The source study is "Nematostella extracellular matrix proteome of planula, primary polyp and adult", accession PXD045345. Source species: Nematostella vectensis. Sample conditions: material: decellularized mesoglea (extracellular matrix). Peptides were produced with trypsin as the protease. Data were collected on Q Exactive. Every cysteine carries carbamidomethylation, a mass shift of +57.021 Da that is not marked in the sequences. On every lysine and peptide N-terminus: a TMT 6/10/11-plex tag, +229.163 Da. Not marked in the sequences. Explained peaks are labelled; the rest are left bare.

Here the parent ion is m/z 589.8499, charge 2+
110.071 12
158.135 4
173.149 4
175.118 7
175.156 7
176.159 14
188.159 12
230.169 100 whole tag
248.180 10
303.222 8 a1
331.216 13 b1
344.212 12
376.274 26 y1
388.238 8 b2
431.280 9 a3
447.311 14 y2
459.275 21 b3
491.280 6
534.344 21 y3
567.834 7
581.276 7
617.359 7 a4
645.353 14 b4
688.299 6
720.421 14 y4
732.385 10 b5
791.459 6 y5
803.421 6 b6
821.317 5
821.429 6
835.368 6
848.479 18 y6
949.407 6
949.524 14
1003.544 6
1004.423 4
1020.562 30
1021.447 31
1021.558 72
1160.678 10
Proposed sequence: TGAWSAK
P(correct): 99%
Explained intensity: 50%
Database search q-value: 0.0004
Precursor neutral mass: 1177.685 Da
Residues whose order the peaks leave open: none